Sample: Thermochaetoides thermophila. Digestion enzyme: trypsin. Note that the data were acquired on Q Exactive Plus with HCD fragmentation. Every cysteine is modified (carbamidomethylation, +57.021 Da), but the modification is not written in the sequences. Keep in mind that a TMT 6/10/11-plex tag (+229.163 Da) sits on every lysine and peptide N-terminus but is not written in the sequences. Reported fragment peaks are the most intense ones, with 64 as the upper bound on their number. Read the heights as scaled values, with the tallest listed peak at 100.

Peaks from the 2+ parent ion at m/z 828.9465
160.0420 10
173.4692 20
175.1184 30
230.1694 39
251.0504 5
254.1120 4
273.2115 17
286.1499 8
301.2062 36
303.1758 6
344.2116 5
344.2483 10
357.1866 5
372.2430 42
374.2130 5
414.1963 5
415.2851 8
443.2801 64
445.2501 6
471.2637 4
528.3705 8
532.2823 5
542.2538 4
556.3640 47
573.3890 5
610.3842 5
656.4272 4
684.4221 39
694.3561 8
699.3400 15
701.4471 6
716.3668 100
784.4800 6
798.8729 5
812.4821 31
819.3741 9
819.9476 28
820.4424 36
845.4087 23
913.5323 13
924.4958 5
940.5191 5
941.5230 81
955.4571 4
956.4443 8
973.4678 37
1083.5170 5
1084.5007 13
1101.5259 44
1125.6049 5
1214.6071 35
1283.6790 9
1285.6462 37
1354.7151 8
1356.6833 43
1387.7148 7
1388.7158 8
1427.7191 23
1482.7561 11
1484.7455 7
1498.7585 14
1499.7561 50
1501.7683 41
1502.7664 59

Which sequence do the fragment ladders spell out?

The neutral mass is 1655.878 Da for the 2+ precursor at m/z 828.9465.

y ions, from the C-terminus, starting at water plus a proton (19.018):
y1 175.1184: +156.1006 = R
y2 303.1758: +128.0574 = Q
y3 374.2130: +71.0372 = A
y4 445.2501: +71.0371 = A
y5 532.2823: +87.0322 = S
y7 716.3668: +184.0845 = a gap (could be P + S, in either order)
y8 845.4087: +129.0419 = E
y9 973.4678: +128.0591 = Q
y10 1101.5259: +128.0581 = Q
y11 1214.6071: +113.0812 = L/I
y12 1285.6462: +71.0391 = A
y13 1356.6833: +71.0371 = A
Difference between MH+ and the last y ion: 300.20 = A with the terminal +229.16

Reading from the N-terminal end, the b series starts at a proton (1.007):
b1 301.2062: +300.1989 = A with the terminal +229.16
b2 372.2430: +71.0368 = A
b3 443.2801: +71.0371 = A
b4 556.3640: +113.0839 = L/I
b5 684.4221: +128.0581 = Q
b6 812.4821: +128.0600 = Q
b7 941.5230: +129.0409 = E
b9 1125.6049: +184.0819 = a gap (could be P + S, in either order)
b11 1283.6790: +158.0741 = a gap (could be A + S, or G + T, in either order)
b12 1354.7151: +71.0361 = A
Interval from the last b ion to the full peptide (MH+ less H2O): 284.16 = a gap (could be Q + R, in either order)

Sequence with mass gaps: AAALQQE[gap 184.0819]SAAQR. L = Leu or Ile.

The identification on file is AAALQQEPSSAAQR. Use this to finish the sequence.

PS weighs 184.085, for the gap of 184.0819.
Peptide mass: 1655.879 Da (calculated).

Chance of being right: 0.99
Peaks accounted for:
- 175.1184: y1
- 303.1758: y2
- 374.2130: y3
- 445.2501: y4
- 532.2823: y5
- 716.3668: y7
- 845.4087: y8
- 973.4678: y9
- 1101.5259: y10
- 1214.6071: y11
- 1285.6462: y12
- 1356.6833: y13
- 301.2062: b1
- 372.2430: b2
- 443.2801: b3
- 556.3640: b4
- 684.4221: b5
- 812.4821: b6
- 941.5230: b7
- 1125.6049: b9
- 1283.6790: b11
- 1354.7151: b12
- 286.1499: y2-NH3
- 357.1866: y3-NH3
- 699.3400: y7-NH3
- 955.4571: y9-H2O
- 956.4443: y9-NH3
- 1083.5170: y10-H2O
- 1084.5007: y10-NH3
- 924.4958: b7-NH3
- 273.2115: a1
- 344.2483: a2
- 415.2851: a3
- 528.3705: a4
- 656.4272: a5
- 784.4800: a6
- 913.5323: a7
- 414.1963: int. PSSAA
- 542.2538: int. PSSAAQ
- 230.1694: intact tag